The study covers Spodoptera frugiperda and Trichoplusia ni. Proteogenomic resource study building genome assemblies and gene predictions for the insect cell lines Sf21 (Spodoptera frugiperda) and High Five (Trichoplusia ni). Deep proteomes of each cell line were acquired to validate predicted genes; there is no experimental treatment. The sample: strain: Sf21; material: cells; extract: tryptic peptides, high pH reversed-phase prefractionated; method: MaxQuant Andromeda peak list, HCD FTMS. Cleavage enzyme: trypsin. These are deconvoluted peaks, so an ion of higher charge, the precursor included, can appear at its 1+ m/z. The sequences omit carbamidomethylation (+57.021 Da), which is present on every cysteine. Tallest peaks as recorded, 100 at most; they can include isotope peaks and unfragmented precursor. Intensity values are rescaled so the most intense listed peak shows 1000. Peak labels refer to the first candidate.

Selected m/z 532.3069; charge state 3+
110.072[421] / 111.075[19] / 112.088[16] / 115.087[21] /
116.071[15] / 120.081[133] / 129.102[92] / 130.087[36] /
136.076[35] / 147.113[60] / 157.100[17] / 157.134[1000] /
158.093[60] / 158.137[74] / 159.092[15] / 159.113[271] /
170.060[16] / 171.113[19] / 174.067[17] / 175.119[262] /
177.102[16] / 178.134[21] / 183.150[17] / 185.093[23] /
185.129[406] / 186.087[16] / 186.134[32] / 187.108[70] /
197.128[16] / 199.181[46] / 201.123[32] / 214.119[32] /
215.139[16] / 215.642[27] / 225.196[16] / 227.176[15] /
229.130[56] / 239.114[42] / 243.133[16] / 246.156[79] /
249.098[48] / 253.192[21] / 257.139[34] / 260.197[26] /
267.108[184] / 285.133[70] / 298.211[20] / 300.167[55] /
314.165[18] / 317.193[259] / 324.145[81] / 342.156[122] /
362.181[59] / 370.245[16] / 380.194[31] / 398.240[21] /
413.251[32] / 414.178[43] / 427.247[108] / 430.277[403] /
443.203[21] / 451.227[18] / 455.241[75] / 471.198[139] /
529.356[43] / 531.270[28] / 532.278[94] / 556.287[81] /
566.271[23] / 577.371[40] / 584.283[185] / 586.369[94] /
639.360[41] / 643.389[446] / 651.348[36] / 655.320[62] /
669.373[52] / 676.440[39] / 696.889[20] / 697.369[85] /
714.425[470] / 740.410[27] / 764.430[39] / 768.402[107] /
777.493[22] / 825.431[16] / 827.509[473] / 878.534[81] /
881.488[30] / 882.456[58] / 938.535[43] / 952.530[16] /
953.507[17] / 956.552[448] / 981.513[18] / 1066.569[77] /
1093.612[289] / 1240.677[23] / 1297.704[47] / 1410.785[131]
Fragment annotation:
m/z 175.12: y1
m/z 246.16: y2
m/z 317.19: y3
m/z 430.28: y4
m/z 215.64: y4²⁺
m/z 586.37: y6
m/z 643.39: y7
m/z 714.43: y8
m/z 827.51: y9
m/z 956.55: y10
m/z 1093.61: y11
m/z 1240.68: y12
m/z 1297.70: y13
m/z 1410.79: y14
m/z 185.13: b2
m/z 298.21: b3
m/z 639.36: b6
m/z 768.40: b7
m/z 881.49: b8
m/z 952.53: b9
m/z 1066.57: b11
m/z 158.09: y1-NH3
m/z 229.13: y2-NH3
m/z 300.17: y3-NH3
m/z 413.25: y4-NH3
m/z 938.54: y10-H2O
m/z 696.89: y14-H2O²⁺
m/z 157.13: a2
m/z 740.41: a7
m/z 171.11: int LG
m/z 186.09: int AGG
m/z 199.18: int LL-CO
m/z 214.12: int GGV
m/z 215.14: int EL-CO
m/z 227.18: int LL
m/z 239.11: int HE-CO
m/z 243.13: int EL
m/z 249.10: int HE-H2O
m/z 257.14: int FH-CO
m/z 267.11: int HE
m/z 285.13: int FH
m/z 342.16: int GFH
m/z 362.18: int HEL-H2O
m/z 380.19: int HEL
m/z 414.18: int FHE
m/z 451.23: int HELA
m/z 455.24: int LGFH
m/z 471.20: int GFHE
m/z 110.07: Imm-H
m/z 112.09: Imm-R-NH3
m/z 120.08: Imm-F
m/z 111.08: Imm-H iso1
m/z 158.14: a2 iso1
m/z 186.13: b2 iso1
Best hit: ALLGFHELAGGVLAAR
Confidence in the match: very high, 99%
Elemental formula: C73H119N21O19; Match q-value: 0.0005; Measured neutral mass: 1593.899 Da; Cleavage: one end was not made by the enzyme; Stretches of unproven order: A1-L2